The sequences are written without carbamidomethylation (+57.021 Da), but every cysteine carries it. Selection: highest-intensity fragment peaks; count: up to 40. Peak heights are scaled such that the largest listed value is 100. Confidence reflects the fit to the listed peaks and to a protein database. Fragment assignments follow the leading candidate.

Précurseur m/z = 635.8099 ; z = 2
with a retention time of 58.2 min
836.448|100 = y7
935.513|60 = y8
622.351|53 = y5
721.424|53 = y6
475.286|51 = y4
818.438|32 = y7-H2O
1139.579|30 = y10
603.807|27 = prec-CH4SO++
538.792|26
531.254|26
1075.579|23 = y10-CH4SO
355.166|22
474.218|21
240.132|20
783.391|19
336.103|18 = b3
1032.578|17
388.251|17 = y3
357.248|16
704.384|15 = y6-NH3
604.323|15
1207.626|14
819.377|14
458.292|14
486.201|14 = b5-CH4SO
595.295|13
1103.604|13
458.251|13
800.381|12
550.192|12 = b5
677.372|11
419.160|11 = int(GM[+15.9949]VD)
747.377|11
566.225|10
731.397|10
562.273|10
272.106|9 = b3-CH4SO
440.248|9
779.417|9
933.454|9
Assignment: MGM[+15.9949]VDVFSLQK, medium, 75%; else M[+15.9949]GMVDVFSLQK, very low, 20%
Positional isomers that this scan does not fully resolve.
Neutral mass: 1269.605 Da

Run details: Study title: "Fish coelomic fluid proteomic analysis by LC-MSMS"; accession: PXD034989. Digestion protease: trypsin. Instrument used: timsTOF Pro.